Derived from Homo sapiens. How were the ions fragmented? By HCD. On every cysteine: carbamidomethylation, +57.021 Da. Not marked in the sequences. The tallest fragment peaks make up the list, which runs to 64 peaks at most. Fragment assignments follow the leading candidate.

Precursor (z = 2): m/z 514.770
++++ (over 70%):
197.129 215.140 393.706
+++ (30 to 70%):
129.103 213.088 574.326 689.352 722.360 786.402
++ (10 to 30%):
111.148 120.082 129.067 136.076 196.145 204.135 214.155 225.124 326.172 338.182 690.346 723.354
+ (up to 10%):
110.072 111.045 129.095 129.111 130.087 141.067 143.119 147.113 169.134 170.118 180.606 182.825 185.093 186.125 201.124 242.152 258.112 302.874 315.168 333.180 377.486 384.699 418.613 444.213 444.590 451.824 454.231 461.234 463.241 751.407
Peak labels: 129.103 = y1-H2O+, 130.087 = y1-NH3+, 147.113 = y1+, 185.093 = int. PD-CO, 186.125 = y2-H2O+, 204.135 = y2+, 213.088 = int. PD, 214.155 = int. LQ-CO, 215.140 = a2+, 225.124 = b2-H2O+, 242.152 = int. LQ, 258.112 = int. QE, 315.168 = y3-H2O+, 326.172 = int. LPD, 333.180 = y3+, 384.699 = y7-H2O++, 393.706 = y7++, 444.213 = y4-NH3+, 454.231 = int. PDLQ, 461.234 = y4+, 574.326 = y5+, 689.352 = y6+, 786.402 = y7+
Ranking:
* ELPDLQEGK: 99%
Modifications: none
Molecular formula: C44H73N11O17
Matched intensity: 63%
Bond coverage: 7 of 8
Precursor neutral mass: 1027.525 Da
Order not fixed by the main ion series: E1-L2